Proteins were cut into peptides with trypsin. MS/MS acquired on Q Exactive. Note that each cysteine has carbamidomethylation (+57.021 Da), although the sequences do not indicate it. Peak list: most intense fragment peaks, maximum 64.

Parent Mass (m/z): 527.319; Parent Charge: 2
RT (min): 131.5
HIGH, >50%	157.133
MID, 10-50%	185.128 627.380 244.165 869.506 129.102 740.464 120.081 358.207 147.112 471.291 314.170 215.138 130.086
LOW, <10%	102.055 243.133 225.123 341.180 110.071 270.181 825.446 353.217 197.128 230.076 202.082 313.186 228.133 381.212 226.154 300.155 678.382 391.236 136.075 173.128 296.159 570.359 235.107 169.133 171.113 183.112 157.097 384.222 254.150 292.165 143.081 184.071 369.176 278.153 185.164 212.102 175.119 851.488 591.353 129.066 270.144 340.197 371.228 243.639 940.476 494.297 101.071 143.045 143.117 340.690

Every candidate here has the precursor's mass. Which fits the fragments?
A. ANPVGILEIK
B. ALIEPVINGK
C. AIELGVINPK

C; AIELGVINPK. Matched ions (b and y): 1 for A, 4 for B and 10 for C.

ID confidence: 0.99
Fragment annotation: 102.055 = imm E; 129.102 = y1-H2O; 130.086 = y1-NH3; 143.117 = internal-LG-CO; 147.112 = y1; 157.097 = internal-GV; 157.133 = a2; 171.113 = internal-LG; 185.128 = b2; 212.102 = internal-NP; 215.138 = internal-IE-CO; 225.123 = internal-IE-H2O; 226.154 = y2-H2O; 228.133 = internal-IN; 243.133 = internal-IE; 244.165 = y2; 270.181 = internal-LGV; 296.159 = b3-H2O; 300.155 = internal-ELG; 314.170 = b3; 340.197 = y3-H2O; 341.180 = y3-NH3; 358.207 = y3; 384.222 = internal-GVIN; 471.291 = y4; 570.359 = y5; 627.380 = y6; 740.464 = y7; 851.488 = y8-H2O; 869.506 = y8